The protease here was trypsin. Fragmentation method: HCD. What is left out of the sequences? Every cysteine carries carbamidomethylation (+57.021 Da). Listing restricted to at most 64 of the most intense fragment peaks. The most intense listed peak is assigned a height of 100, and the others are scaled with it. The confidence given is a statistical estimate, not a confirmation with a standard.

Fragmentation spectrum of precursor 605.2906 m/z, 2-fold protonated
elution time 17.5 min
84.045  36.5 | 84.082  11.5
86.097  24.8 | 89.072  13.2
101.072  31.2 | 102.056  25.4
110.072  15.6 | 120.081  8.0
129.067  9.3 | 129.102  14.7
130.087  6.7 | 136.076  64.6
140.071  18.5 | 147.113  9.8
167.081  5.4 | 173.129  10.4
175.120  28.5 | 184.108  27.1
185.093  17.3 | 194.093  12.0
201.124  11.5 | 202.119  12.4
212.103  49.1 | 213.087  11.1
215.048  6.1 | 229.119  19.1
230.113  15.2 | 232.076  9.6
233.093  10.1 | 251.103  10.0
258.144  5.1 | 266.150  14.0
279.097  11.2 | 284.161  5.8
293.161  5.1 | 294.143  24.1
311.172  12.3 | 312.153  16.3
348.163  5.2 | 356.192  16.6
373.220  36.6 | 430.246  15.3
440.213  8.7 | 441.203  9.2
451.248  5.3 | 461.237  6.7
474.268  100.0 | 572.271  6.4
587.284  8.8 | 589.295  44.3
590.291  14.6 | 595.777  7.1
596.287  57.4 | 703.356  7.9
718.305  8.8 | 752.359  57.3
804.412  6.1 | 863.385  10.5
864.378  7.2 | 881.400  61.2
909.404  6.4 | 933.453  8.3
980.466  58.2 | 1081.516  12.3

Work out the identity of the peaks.
175.120	y1 +R
373.220	y3 +PT
474.268	y4 +T
589.295	y5 +D
752.359	y6 +Y
881.400	y7 +E
441.203	y7^2+
980.466	y8 +V
1081.516	y9 +T
230.113	b2 +QT
356.192	y3-NH3
572.271	y5-NH3
863.385	y7-H2O
864.378	y7-NH3
212.103	b2-H2O
213.087	b2-NH3
311.172	b3-H2O
312.153	b3-NH3
440.213	b4-H2O
718.305	b6-H2O
101.072	a1
202.119	a2
596.287	precursor-H2O^2+
173.129	int TV-CO
201.124	int TV
229.119	int VE
251.103	int YD-CO
279.097	int YD
84.045	immonium E-H2O
102.056	immonium E
136.076	immonium Y

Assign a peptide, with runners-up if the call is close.
1) QTVEYDTPTR - 0.99

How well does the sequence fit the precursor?
theoretical_mz=605.2909; error=-0.6 ppm.

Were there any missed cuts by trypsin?
No.